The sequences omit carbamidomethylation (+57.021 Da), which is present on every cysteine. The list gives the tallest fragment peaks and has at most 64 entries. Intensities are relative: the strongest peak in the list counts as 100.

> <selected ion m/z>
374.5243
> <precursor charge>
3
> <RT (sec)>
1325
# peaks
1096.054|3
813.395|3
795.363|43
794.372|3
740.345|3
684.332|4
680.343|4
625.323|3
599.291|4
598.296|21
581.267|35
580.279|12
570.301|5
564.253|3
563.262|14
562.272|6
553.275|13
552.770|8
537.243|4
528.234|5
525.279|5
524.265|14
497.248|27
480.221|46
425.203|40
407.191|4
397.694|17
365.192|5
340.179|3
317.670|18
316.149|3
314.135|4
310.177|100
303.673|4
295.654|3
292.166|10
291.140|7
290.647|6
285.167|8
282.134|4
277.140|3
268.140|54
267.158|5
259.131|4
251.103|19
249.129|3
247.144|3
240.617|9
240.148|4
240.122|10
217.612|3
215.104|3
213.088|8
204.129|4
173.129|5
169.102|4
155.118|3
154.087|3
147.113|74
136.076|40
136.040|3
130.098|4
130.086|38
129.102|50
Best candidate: QRPDTVDYK (prob. 99%)
Mods: none | Formula: C48H76N14O17 | Precursor error: -0.2 ppm | Matched intensity: 82% | Bonds covered: 7 of 8 | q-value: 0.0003 | Species: Ramazzottius varieornatus | Neutral mass: 1120.551 Da | Stretches of unproven order: Q1-R2
Peaks accounted for: {"147.113": "y1", "310.177": "y2", "425.203": "y3", "524.265": "y4", "625.323": "y5", "740.345": "y6", "285.167": "b2", "497.248": "b4", "249.129": "b4 2+", "598.296": "b5", "129.102": "y1-H2O", "130.086": "y1-NH3", "292.166": "y2-H2O", "407.191": "y3-H2O", "267.158": "b2-H2O", "268.140": "b2-NH3", "365.192": "b3-NH3", "480.221": "b4-NH3", "240.122": "b4-H2O 2+", "240.617": "b4-NH3 2+", "580.279": "b5-H2O", "581.267": "b5-NH3", "290.647": "b5-H2O 2+", "291.140": "b5-NH3 2+", "680.343": "b6-NH3", "340.179": "b6-H2O 2+", "794.372": "b7-H2O", "795.363": "b7-NH3", "397.694": "b7-H2O 2+", "570.301": "a5", "213.088": "PD internal", "215.104": "VD internal", "314.135": "PDT internal", "316.149": "DTV internal", "528.234": "PDTVD internal", "136.076": "Y immonium"}

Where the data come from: Organisms in this study: Ramazzottius varieornatus and Hypsibius exemplaris. The digestion used trypsin. Acquisition: HCD on Orbitrap Exploris 480.